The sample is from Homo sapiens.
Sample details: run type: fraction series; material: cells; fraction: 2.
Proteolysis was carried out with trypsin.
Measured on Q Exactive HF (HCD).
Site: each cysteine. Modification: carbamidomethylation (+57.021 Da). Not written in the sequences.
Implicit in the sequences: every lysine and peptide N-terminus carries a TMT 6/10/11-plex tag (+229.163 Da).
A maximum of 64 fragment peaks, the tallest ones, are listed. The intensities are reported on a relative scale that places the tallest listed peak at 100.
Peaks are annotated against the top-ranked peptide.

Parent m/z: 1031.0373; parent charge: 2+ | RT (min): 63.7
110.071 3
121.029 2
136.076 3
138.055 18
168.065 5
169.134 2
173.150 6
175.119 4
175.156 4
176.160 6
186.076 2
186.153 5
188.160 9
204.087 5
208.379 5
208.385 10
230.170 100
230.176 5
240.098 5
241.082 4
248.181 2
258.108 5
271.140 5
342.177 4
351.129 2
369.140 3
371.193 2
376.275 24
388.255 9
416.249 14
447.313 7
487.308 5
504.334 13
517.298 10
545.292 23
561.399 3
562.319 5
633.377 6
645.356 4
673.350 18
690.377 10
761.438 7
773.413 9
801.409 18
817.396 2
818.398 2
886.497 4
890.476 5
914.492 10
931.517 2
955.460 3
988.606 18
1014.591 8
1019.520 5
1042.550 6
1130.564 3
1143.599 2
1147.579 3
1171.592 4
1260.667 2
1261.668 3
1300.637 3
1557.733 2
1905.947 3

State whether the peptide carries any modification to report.
Nope.

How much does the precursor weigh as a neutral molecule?
2060.060 Da [(m/z − 1.00728) × 2].

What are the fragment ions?
376.275 [y1 +K], 504.334 [y2 +Q], 633.377 [y3 +E], 761.438 [y4 +Q], 890.476 [y5 +E], 1019.520 [y6 +E], 1147.579 [y7 +Q], 1260.667 [y8 +L], 416.249 [b1 +W], 545.292 [b2 +E], 673.350 [b3 +Q], 801.409 [b4 +Q], 914.492 [b5 +L], 1042.550 [b6 +Q], 1171.592 [b7 +E], 1300.637 [b8 +E], 1557.733 [b10 +QE], 487.308 [y2-NH3], 388.255 [a1], 517.298 [a2], 645.356 [a3], 773.413 [a4], 886.497 [a5], 1143.599 [a7], 371.193 [internal LQE], 230.170 [tag ion], 1261.668 [y8 isotope]

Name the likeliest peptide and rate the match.
WEQQLQEEQEQK (very high, 99%)

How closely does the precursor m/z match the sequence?
The error is +1.0 ppm, given a calculated m/z of 1031.0363.